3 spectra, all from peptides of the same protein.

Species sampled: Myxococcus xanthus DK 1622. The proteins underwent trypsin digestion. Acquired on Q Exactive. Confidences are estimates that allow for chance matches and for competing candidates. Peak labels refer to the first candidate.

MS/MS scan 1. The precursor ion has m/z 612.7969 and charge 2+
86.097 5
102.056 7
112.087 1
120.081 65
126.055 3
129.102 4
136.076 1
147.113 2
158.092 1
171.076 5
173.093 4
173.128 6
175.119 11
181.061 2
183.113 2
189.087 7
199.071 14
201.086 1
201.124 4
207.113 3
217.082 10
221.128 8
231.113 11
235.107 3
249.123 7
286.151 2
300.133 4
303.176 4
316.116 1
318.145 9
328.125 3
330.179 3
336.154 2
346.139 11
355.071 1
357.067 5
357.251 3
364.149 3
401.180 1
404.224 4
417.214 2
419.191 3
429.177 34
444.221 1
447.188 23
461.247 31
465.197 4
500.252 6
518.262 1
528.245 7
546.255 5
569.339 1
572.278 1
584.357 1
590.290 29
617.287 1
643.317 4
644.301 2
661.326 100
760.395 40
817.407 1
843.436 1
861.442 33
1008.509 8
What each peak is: y1 175.119 | y3 303.176 | y4 404.224 | y5 461.247 | y6 590.290 | y7 661.326 | y8 760.395 | y9 861.442 | y10 1008.509 | b2 217.082 | b3 364.149 | b4 465.197 | y1-NH3 158.092 | y3-NH3 286.151 | y5-NH3 444.221 | y6-H2O 572.278 | y7-H2O 643.317 | y7-NH3 644.301 | y9-H2O 843.436 | b2-H2O 199.071 | b3-H2O 346.139 | b4-H2O 447.188 | b5-H2O 546.255 | b6-H2O 617.287 | a1 102.056 | a2 189.087 | a3 336.154 | int AE-CO 173.093 | int TV-CO 173.128 | int TV-H2O 183.113 | int AE 201.086 | int TV 201.124 | int SF-CO 207.113 | int FT-CO 221.128 | int FT-H2O 231.113 | int SF 235.107 | int FT 249.123 | imm. R-NH3 112.087 | imm. F 120.081
Call: ESFTVAEGTGAR [very strong, 99%]

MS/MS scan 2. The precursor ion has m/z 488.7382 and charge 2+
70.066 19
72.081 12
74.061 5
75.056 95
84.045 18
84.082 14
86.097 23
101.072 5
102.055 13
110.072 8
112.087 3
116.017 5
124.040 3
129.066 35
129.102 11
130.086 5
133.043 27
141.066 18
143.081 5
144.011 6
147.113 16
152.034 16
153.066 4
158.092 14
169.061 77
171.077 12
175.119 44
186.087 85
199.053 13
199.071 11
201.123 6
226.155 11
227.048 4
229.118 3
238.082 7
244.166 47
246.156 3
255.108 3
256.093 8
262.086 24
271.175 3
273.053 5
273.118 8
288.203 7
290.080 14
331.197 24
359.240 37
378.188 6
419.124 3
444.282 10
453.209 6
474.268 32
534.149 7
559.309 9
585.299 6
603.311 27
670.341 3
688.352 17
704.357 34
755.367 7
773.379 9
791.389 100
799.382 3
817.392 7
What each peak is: y1 175.119 | y2 288.203 | y3 359.240 | y4 474.268 | y5 603.311 | y6 704.357 | y7 791.389 | b2 186.087 | b3 273.118 | y2-NH3 271.175 | y5-H2O 585.299 | y7-H2O 773.379 | b2-NH3 169.061 | b3-H2O 255.108 | b3-NH3 256.093 | a2 158.092 | imm. T 74.061 | imm. E-H2O 84.045 | imm. L/I 86.097 | imm. Q 101.072 | imm. E 102.055 | imm. R-NH3 112.087
Call: GQSTEDALR [very strong, 99%]
Probably mixed in: C[Carbamidomethyl]EEDISPK, charge 2, m/z 489.22; its peaks: y1 147.113 | y2 244.166 | b2 290.080 | y3 331.197 | b3 419.124 | y4 444.282 | b4 534.149 | y5 559.309 | y6 688.352 | y7 817.392

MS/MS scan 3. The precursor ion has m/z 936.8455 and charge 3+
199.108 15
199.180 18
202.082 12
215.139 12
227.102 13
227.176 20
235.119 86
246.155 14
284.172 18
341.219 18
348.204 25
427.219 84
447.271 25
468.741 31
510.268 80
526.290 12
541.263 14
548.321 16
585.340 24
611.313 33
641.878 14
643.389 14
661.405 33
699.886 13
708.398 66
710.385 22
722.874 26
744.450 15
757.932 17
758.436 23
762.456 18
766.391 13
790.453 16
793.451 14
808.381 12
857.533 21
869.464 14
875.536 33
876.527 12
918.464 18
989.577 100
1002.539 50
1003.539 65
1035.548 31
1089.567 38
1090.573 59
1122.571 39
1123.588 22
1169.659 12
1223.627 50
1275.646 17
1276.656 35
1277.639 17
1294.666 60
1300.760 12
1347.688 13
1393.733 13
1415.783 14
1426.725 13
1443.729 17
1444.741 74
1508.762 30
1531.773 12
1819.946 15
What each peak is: y2 284.172 | y4 510.268 | y5 611.313 | y6 710.385 | y8++ 468.741 | y9 1035.548 | y10 1122.571 | y11 1223.627 | y12 1294.666 | y13 1393.733 | y14 1508.762 | y17 1819.946 | b2 235.119 | b3 348.204 | b4 447.271 | b5 548.321 | b6 661.405 | b7 762.456 | b8 875.536 | b9 989.577 | b12 1300.760 | b13 1415.783 | b13++ 708.398 | b14++ 757.932 | b15++ 793.451 | y8-H2O 918.464 | y12-H2O 1276.656 | y12-NH3 1277.639 | b6-H2O 643.389 | b8-H2O 857.533 | b11-H2O 1169.659 | b11-H2O++ 585.340 | b12-H2O++ 641.878 | b13-NH3++ 699.886 | int PT 199.108 | int TL 215.139 | int PE 227.102 | int PTID 427.219 | int PTIDV 526.290 | b14++ 13C 758.436
Call: PHIVTLTLNPTIDVATSVPEVTPEHK [very strong, 99%]
Probably mixed in: LLNSPAWSPDGQFIVAR, charge 2, m/z 936.00; its peaks: b2 227.176 | y2 246.155 | b3 341.219 | y7 790.453 | y9 1002.539 | y10 1089.567 | y11 1275.646 | y13 1443.729

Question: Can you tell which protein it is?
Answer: 6-phosphofructokinase (pfkB, Q1D9T1).

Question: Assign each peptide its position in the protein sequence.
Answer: PHIVTLTLNPTIDVATSVPEVTPEHK (2-27), ESFTVAEGTGAR (91-102), GQSTEDALR (269-277).

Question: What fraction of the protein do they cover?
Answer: In residues: 47 of 315, or 15%.